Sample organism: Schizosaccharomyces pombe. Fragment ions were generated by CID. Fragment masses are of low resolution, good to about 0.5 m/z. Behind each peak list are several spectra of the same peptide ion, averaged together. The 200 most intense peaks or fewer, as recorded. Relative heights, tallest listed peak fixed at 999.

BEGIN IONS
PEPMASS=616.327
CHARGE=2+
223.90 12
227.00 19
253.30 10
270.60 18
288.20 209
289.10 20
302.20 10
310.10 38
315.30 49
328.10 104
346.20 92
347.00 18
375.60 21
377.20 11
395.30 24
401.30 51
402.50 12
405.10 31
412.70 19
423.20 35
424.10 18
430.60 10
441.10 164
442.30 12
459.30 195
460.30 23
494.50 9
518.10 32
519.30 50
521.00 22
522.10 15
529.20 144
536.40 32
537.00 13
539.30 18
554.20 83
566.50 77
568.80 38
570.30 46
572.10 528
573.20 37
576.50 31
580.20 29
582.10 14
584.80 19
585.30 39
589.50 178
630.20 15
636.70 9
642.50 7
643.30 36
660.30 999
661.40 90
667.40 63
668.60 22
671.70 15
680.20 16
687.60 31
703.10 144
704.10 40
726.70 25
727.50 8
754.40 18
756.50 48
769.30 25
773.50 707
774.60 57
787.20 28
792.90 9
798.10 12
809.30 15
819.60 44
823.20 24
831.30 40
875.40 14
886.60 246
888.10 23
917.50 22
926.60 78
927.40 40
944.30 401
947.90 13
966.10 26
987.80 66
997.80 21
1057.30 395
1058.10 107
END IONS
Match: ALCTEAALNAVR, probability 85%
Mods: none
Theoretical neutral mass: 1230.6391 Da
Explained intensity: 64%
Protein: ATPase with bromodomain protein abo2 (abo2, Q9C0W2)
Protein's organism: Schizosaccharomyces pombe
Assignments: 459.30 -> y4+, 944.30 -> y9+, 288.20 -> b3+, 518.10 -> b5+, 589.50 -> b6+, 660.30 -> b7+, 773.50 -> b8+, 1057.30 -> b11+, 328.10 -> y3-NH3+, 441.10 -> y4-H2O+, 554.20 -> y5-H2O+, 926.60 -> y9-H2O+, 572.10 -> y5+ or y11-H2O++, 460.30 -> y4+ 13C, 661.40 -> b7+ 13C, 774.60 -> b8+ 13C, 927.40 -> y9-H2O+ 13C